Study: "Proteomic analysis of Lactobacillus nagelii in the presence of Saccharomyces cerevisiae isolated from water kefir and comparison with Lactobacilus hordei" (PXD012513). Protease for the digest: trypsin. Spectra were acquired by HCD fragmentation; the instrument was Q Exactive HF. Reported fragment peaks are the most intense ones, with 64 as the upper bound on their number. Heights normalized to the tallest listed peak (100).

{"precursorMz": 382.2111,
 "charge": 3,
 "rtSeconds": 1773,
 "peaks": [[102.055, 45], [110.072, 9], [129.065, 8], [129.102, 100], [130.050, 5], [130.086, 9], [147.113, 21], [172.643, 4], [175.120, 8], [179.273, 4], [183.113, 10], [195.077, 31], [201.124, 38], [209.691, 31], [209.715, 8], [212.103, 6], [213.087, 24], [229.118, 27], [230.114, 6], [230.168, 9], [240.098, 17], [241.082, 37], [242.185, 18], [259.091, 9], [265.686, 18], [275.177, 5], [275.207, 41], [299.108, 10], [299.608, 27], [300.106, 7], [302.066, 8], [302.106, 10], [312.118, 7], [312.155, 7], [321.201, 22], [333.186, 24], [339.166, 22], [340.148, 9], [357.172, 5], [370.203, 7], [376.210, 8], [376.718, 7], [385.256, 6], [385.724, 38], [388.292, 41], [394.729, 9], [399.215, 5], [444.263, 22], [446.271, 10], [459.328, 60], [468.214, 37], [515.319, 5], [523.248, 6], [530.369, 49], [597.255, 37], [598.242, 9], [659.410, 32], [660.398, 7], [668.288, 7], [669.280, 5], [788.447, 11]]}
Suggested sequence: QEVEEAALKK
Estimated confidence: 99%
PTMs: none; Molecular formula: C49H85N13O18; Precursor mass error: -1.8 ppm; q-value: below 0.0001; Precursor neutral mass: 1143.611 Da; Stretches of unproven order: Q1-E2
Annotation: y1 (147.11); y2 (275.21); y3 (388.29); y4 (459.33); y4 2+ (230.17); y5 (530.37); y5 2+ (265.69); y6 (659.41); y7 (788.45); y7 2+ (394.73); y8 2+ (444.26); b3 (357.17); y1-H2O (129.10); y1-NH3 (130.09); y6-H2O 2+ (321.20); y7-H2O 2+ (385.72); b2-H2O (240.10); b2-NH3 (241.08); b3-H2O (339.17); b3-NH3 (340.15); b5-H2O (597.26); b6-H2O (668.29); a2 (230.11); prec-H2O 3+ (376.21); internal-EV-CO (201.12); internal-EV (229.12); internal-LK (242.19); internal-EE (259.09); Imm-E (102.06)